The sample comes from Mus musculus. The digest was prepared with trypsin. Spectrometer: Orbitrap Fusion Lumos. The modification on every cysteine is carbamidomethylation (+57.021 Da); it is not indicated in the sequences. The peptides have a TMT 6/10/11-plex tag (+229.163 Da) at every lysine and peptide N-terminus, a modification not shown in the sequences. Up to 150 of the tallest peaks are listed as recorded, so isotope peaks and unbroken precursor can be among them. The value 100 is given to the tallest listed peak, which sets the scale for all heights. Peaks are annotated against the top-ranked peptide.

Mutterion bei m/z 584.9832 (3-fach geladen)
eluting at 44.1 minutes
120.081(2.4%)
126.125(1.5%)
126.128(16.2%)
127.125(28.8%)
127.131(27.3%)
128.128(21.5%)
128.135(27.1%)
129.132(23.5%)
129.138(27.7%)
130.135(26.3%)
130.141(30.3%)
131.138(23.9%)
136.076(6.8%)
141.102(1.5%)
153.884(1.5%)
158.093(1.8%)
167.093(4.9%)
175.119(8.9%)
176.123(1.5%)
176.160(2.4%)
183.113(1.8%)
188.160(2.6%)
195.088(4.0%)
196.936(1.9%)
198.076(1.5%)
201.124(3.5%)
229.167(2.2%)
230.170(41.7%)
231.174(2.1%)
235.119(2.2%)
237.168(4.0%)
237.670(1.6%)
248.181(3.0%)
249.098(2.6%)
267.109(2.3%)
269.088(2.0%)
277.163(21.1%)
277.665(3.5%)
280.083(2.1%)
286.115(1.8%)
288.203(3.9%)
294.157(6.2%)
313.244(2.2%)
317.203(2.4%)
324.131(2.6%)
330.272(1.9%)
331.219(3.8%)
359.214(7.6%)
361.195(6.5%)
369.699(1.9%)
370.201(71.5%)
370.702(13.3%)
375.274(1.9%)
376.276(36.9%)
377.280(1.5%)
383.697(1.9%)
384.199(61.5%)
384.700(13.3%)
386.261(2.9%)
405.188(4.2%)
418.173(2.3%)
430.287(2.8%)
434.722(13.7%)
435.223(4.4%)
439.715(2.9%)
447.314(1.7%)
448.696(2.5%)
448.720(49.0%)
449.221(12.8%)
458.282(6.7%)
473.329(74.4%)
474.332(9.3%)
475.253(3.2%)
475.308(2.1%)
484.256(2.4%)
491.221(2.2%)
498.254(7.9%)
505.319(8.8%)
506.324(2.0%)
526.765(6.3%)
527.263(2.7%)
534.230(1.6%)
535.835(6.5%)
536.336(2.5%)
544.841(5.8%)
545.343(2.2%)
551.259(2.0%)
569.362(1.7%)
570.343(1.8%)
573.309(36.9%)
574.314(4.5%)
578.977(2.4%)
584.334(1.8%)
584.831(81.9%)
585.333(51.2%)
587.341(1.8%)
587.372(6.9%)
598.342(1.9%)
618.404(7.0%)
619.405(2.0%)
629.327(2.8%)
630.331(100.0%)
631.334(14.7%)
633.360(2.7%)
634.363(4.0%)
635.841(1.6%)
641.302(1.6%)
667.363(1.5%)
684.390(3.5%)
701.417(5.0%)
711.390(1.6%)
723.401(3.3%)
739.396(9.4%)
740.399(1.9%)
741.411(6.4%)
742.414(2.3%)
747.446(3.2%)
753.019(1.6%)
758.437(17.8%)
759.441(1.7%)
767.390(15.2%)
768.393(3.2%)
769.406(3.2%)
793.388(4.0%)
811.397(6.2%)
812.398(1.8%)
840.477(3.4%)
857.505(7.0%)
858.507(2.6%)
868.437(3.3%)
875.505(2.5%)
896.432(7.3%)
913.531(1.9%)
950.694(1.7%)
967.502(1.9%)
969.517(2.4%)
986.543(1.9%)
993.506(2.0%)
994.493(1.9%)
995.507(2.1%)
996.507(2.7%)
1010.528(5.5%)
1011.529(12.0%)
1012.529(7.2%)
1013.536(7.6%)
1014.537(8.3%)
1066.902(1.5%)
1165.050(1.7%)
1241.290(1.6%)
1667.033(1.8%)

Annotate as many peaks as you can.
376.276 = y1, 473.329 = y2, 237.168 = y2^2+, 587.372 = y3, 701.417 = y4, 758.437 = y5, 857.505 = y6, 986.543 = y7, 359.214 = b1, 458.282 = b2, 573.309 = b3, 630.331 = b4, 767.390 = b5, 384.199 = b5^2+, 896.432 = b6, 448.720 = b6^2+, 995.507 = b7, 498.254 = b7^2+, 526.765 = b8^2+, 569.362 = y3-H2O, 570.343 = y3-NH3, 684.390 = y4-NH3, 741.411 = y5-NH3, 840.477 = y6-NH3, 969.517 = y7-NH3, 439.715 = b6-H2O^2+, 331.219 = a1, 430.287 = a2, 739.396 = a5, 868.437 = a6, 967.502 = a7, 578.977 = prec-H2O^3+, 167.093 = int(GH-CO), 195.088 = int(GH), 249.098 = int(HE-H2O), 267.109 = int(HE), 286.115 = int(GNN), 324.131 = int(GHE), 230.170 = whole tag, 126.125 = tag reporter, 126.128 = tag reporter, 127.125 = tag reporter, 127.131 = tag reporter, 128.128 = tag reporter, 128.135 = tag reporter, 129.132 = tag reporter, 129.138 = tag reporter, 130.135 = tag reporter, 130.141 = tag reporter, 131.138 = tag reporter, 231.174 = whole tag isotope, 237.670 = y2^2+ isotope, 377.280 = y1 isotope, 384.700 = b5^2+ isotope, 449.221 = b6^2+ isotope, 474.332 = y2 isotope, 527.263 = b8^2+ isotope, 574.314 = b3 isotope, 631.334 = b4 isotope, 740.399 = a5 isotope, 742.414 = y5-NH3 isotope, 759.441 = y5 isotope, 768.393 = b5 isotope, 858.507 = y6 isotope

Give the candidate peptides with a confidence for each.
{"EVN(+0.98)GHEVGNNPK": "99%"}

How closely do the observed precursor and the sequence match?
Using the theoretical m/z of 584.9809, one obtains an error of +4.0 ppm.

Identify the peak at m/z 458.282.
The signal at m/z 458.282 is annotated b2: the first 2 residues (EV), charge 1+.

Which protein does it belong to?
Protein PALS2 (Pals2, Q9JLB0), residues 176 to 187.

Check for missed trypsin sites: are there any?
None were missed.